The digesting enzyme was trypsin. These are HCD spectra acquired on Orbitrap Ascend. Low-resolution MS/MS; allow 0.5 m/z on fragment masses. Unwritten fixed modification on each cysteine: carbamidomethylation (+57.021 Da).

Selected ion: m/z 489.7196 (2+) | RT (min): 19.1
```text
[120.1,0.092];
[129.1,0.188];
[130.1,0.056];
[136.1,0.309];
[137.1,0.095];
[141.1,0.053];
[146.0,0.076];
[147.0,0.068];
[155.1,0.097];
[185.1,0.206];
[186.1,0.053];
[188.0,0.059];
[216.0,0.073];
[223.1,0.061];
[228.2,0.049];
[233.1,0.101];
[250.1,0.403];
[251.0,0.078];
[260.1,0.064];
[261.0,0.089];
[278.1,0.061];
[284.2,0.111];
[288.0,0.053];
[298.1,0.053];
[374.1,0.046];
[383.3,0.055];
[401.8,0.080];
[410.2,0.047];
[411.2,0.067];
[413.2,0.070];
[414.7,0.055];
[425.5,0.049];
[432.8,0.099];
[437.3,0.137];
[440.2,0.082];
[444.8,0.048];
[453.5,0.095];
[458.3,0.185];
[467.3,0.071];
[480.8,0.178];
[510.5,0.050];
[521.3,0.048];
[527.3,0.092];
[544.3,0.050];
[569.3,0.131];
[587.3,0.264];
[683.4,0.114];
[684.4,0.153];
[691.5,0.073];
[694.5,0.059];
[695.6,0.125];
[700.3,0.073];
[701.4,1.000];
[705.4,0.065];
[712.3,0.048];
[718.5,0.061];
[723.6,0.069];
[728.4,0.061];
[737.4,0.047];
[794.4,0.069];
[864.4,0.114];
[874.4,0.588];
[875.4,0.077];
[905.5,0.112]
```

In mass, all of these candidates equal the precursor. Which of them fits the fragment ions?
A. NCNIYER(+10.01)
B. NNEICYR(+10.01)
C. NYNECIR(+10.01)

NYNECIR(+10.01), option C.

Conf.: 99%
Identified fragments: 136.1 (Y immonium); 185.1 (y1); 250.1 (a2); 260.1 (b2-H2O); 261.0 (b2-NH3); 278.1 (b2); 298.1 (y2); 374.1 (b3-H2O); 432.8 (y6^2); 440.2 (y3-H2O); 458.3 (y3); 480.8 (parent-H2O^2); 521.3 (b4); 569.3 (y4-H2O); 587.3 (y4); 683.4 (y5-H2O); 684.4 (y5-NH3); 701.4 (y5); 794.4 (b6); 864.4 (y6)